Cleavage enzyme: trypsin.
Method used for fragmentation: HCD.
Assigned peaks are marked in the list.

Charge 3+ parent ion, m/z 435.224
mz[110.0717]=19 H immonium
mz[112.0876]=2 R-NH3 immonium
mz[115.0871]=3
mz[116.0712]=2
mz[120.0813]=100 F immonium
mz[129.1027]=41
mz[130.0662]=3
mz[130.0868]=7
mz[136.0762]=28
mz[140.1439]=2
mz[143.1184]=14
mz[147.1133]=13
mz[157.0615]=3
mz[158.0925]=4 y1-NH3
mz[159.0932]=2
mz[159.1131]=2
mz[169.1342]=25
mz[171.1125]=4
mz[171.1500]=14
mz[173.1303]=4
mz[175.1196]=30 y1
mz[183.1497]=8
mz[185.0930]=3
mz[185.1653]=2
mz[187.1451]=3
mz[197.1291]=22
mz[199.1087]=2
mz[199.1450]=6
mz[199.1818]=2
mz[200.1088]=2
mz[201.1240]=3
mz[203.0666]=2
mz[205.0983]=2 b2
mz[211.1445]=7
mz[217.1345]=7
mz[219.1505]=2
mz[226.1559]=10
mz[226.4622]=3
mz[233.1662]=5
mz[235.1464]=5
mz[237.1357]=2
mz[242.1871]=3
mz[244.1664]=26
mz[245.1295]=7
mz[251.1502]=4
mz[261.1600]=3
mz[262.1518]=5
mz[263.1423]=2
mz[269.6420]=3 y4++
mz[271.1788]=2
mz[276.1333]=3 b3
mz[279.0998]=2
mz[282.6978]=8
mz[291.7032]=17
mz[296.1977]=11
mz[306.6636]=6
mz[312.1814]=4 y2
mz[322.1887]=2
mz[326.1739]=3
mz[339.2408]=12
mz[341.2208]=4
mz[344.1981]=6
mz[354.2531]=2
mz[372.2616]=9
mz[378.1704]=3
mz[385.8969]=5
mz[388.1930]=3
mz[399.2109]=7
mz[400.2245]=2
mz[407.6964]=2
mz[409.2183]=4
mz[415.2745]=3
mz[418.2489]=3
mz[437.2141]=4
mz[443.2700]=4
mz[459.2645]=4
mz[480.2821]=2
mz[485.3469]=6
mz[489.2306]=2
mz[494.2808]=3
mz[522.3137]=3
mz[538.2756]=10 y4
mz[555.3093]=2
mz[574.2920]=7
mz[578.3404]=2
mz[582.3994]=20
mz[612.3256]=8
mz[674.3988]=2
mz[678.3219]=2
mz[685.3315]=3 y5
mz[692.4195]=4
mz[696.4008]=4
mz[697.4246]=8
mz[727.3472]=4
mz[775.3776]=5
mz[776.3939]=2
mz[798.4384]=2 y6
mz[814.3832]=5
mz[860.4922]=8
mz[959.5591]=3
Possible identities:
1) FGAMVIFPEHR [likely]
Precursor neutral mass: 1302.650 Da
Probably mixed in: GTLHLIGLLSDGGVHSR (4+), giving y2 262.15, y3 399.21, b4 409.22, y6 612.33, y7 727.35, y8 814.38